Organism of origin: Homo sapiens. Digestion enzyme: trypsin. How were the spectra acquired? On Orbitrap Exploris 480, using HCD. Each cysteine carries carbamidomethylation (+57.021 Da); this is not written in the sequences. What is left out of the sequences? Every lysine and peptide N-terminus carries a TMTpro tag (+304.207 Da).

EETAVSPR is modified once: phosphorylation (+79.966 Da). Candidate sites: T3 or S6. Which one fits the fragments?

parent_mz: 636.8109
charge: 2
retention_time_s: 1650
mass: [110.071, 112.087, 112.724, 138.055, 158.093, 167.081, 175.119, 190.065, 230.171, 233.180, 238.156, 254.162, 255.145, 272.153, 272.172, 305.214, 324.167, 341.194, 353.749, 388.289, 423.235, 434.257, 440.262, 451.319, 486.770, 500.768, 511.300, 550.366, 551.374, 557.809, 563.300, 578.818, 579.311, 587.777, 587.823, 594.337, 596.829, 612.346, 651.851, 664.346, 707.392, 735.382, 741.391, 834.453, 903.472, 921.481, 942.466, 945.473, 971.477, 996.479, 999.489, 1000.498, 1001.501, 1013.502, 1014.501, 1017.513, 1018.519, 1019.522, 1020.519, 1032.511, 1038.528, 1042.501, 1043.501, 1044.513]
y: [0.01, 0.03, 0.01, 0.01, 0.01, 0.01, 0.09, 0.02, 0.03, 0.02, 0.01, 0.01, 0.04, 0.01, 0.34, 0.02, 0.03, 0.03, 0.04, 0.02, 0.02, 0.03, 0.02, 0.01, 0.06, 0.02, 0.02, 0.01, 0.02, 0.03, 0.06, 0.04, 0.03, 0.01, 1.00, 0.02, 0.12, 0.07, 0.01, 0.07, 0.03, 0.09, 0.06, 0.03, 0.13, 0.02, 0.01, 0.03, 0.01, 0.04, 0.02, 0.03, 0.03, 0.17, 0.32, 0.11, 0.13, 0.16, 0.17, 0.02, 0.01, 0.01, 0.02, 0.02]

Agreement with b3+ at 664.346, b4+ at 735.382 and b5+ at 834.453 is found for S6 but not for T3. With the modification at S6, the peptide reads EETAVS[+79.9663]PR.

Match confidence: confident, 99%
Ions assigned: 112.087 immonium R-NH3, 158.093 y1-NH3+, 175.119 y1+, 254.162 y2-H2O+, 255.145 y2-NH3+, 272.172 y2+, 305.214 whole tag, 341.194 y3-H3PO4+, 434.257 b1+, 440.262 y4-H3PO4+, 511.300 y5-H3PO4+, 563.300 b2+, 587.823 p-H3PO4++, 612.346 y6-H3PO4+, 664.346 b3+, 707.392 a4+, 735.382 b4+, 741.391 y7-H3PO4+, 834.453 b5+, 903.472 b6-H3PO4+